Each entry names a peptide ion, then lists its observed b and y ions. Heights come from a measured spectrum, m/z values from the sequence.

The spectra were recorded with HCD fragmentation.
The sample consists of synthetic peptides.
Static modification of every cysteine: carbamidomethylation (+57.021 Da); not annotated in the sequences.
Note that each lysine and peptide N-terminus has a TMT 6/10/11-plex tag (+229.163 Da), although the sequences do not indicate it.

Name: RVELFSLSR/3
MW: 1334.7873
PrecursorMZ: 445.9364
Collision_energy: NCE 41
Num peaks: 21
175.119 83 y1
193.639 44 b1^2
243.174 4 b2^2
262.151 23 y2
307.695 90 b3^2
364.237 23 b4^2
375.235 25 y3
386.271 8 b1
437.771 30 b5^2
462.267 100 y4
481.287 37 b6^2
485.340 3 b2
537.829 4 b7^2
609.336 65 y5
614.382 19 b3
722.420 24 y6
727.466 13 b4
851.462 15 y7
874.535 7 b5
950.531 12 y8
961.567 9 b6

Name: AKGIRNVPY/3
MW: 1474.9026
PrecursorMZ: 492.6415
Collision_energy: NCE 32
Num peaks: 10
182.081 10 y1
279.134 100 y2
301.207 5 b1
329.736 5 b2^2
358.247 7 b3^2
414.789 15 b4^2
549.861 20 b6^2
588.359 11 y8^2
599.395 21 b7^2
818.452 8 y7

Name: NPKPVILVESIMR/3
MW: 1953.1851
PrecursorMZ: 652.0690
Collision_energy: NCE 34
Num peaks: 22
175.119 39 y1
344.213 68 b1
399.766 100 b3^2
448.292 4 b4^2
497.826 51 b5^2
506.276 31 y4
554.368 58 b6^2
610.910 62 b7^2
635.318 12 y5
660.444 34 b8^2
724.966 45 b9^2
734.387 22 y6
757.471 4 y11^2
768.482 43 b10^2
798.524 3 b3
805.997 96 y12^2
825.024 5 b11^2
847.471 27 y7
890.544 9 b12^2
960.555 20 y8
1059.623 5 y9
1156.676 41 y10

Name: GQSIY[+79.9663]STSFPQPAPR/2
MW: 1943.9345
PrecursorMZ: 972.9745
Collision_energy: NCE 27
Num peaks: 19
175.119 34 y1
272.172 68 y2
287.192 20 b1
415.250 71 b2
440.262 93 y4
502.282 30 b3
615.366 49 b4
665.373 100 y6
812.441 26 y7
858.396 23 b5
899.473 16 y8
945.428 22 b6
1087.553 16 y10
1133.508 13 b8
1280.576 47 b9
1330.583 24 y11
1505.688 43 b11
1530.699 27 y13
1673.777 21 b13

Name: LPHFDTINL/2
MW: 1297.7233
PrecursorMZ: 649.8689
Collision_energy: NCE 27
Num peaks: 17
132.102 1 y1
246.145 20 y2
343.254 9 b1
359.229 3 y3
362.721 5 b4^2
420.234 28 b5^2
460.277 1 y4
470.758 85 b6^2
527.300 35 b7^2
577.366 16 b3
584.322 100 b8^2
722.372 2 y6
724.434 6 b4
839.461 8 b5
940.509 7 b6
956.484 3 y8
1053.593 10 b7

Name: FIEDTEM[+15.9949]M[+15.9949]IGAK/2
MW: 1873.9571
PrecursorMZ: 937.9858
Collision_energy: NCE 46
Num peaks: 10
376.276 51 y1
377.239 100 b1
447.313 16 y2
490.323 38 b2
504.334 32 y3
617.418 13 y4
619.365 26 b3
734.392 73 b4
835.440 13 b5
964.482 23 b6

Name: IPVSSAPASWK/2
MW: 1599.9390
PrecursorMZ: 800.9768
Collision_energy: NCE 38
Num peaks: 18
343.254 100 b1
376.276 37 y1
409.242 2 y5^2
440.307 6 b2
539.375 7 b3
562.355 19 y2
626.407 5 b4
649.387 21 y3
713.440 10 b5
720.424 5 y4
784.477 8 b6
817.477 67 y5
888.514 12 y6
952.567 2 b8
975.546 8 y7
1039.599 2 b9
1062.578 10 y8
1258.699 27 y10